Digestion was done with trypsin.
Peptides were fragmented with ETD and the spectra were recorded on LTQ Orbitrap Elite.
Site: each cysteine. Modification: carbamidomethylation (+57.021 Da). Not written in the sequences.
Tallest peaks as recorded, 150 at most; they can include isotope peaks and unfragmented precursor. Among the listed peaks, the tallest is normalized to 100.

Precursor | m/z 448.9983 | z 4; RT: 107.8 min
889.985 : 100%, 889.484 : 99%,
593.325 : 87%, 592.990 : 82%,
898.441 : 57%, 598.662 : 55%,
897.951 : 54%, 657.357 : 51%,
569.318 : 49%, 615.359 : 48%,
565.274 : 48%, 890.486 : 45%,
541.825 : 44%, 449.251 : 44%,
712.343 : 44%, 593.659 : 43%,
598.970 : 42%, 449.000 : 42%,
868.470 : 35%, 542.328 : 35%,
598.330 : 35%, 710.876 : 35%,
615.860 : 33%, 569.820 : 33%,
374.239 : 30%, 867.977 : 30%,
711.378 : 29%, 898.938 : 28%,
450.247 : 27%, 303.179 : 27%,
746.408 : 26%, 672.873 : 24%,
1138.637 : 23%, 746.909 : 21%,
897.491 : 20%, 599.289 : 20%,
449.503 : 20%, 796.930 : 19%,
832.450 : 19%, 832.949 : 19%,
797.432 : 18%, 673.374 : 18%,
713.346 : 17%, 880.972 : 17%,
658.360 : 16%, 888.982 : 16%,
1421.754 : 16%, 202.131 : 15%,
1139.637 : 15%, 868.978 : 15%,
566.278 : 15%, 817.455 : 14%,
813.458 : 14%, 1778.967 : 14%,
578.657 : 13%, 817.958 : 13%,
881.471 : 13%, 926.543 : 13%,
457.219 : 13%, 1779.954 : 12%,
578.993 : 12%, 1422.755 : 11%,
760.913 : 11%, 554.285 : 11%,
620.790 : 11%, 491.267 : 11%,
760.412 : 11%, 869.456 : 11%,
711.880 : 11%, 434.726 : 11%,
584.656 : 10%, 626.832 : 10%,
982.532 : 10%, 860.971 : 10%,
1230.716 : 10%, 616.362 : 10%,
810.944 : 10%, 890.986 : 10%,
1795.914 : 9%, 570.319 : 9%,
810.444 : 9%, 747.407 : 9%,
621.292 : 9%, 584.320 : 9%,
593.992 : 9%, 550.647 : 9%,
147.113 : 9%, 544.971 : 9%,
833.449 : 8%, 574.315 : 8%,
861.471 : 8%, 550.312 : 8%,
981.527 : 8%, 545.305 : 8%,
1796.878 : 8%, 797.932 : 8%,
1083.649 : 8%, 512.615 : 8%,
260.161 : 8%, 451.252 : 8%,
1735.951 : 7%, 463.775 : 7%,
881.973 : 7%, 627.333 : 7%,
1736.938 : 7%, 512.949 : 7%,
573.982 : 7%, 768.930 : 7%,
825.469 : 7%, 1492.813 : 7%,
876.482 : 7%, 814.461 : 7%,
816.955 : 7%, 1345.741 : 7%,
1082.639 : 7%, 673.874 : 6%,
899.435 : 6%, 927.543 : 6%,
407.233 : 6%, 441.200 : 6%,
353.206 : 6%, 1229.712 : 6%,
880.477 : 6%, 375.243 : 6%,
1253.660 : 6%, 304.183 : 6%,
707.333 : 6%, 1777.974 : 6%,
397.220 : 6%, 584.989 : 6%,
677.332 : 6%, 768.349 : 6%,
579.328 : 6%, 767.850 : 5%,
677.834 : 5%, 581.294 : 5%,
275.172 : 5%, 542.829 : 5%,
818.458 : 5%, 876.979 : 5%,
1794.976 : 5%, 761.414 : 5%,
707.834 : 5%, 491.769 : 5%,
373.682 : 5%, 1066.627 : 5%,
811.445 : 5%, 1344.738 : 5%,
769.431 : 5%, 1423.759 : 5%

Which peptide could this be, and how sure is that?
{"GSLVAPDRLRFDFTAK": 0.99}

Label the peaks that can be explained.
m/z 147.113: y1
m/z 581.294: y5
m/z 1735.951: y15
m/z 202.131: z2
m/z 303.179: z3
m/z 565.274: z5
m/z 712.343: z6
m/z 434.726: z7^2
m/z 981.527: z8
m/z 491.267: z8^2
m/z 569.318: z9^2
m/z 626.832: z10^2
m/z 710.876: z12^2
m/z 760.412: z13^2
m/z 816.955: z14^2
m/z 544.971: z14^3
m/z 573.982: z15^3
m/z 275.172: c3
m/z 374.239: c4
m/z 657.357: c7
m/z 813.458: c8
m/z 407.233: c8^2
m/z 926.543: c9
m/z 463.775: c9^2
m/z 1082.639: c10
m/z 541.825: c10^2
m/z 1229.712: c11
m/z 615.359: c11^2
m/z 1344.738: c12
m/z 672.873: c12^2
m/z 746.408: c13^2
m/z 796.930: c14^2
m/z 832.450: c15^2
m/z 451.252: z4+1
m/z 713.346: z6+1
m/z 869.456: z7+1
m/z 982.532: z8+1
m/z 1138.637: z9+1
m/z 1253.660: z10+1
m/z 1421.754: z12+1
m/z 449.000: precursor^4
m/z 598.330: precursor^3
m/z 304.183: z3 iso1
m/z 375.243: c4 iso1
m/z 449.251: precursor^4 iso1
m/z 449.503: precursor^4 iso2
m/z 491.769: z8^2 iso1
m/z 542.328: c10^2 iso1
m/z 542.829: c10^2 iso2
m/z 545.305: z14^3 iso1
m/z 566.278: z5 iso1
m/z 569.820: z9^2 iso1
m/z 570.319: z9^2 iso2
m/z 574.315: z15^3 iso1
m/z 598.662: precursor^3 iso1
m/z 615.860: c11^2 iso1
m/z 616.362: c11^2 iso2
m/z 627.333: z10^2 iso1
m/z 658.360: c7 iso1
m/z 673.374: c12^2 iso1
m/z 673.874: c12^2 iso2
m/z 711.378: z12^2 iso1
m/z 711.880: z12^2 iso2
m/z 746.909: c13^2 iso1
m/z 747.407: c13^2 iso2
m/z 760.913: z13^2 iso1
m/z 761.414: z13^2 iso2
m/z 797.432: c14^2 iso1
m/z 797.932: c14^2 iso2
m/z 814.461: c8 iso1
m/z 832.949: c15^2 iso1
m/z 833.449: c15^2 iso2
m/z 927.543: c9 iso1
m/z 1083.649: c10 iso1
m/z 1139.637: z9+1 iso1
m/z 1345.741: c12 iso1
m/z 1422.755: z12+1 iso1
m/z 1423.759: z12+1 iso2

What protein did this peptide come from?
Alanine--tRNA ligase, cytoplasmic (Aars1, Q8BGQ7), residues 626 to 641.

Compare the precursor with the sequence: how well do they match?
The computed m/z is 448.9981; the error is therefore +0.5 ppm.

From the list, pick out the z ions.
z2, z3, z5, z6, z7, z8, z9, z10, z12, z13, z14 and z15.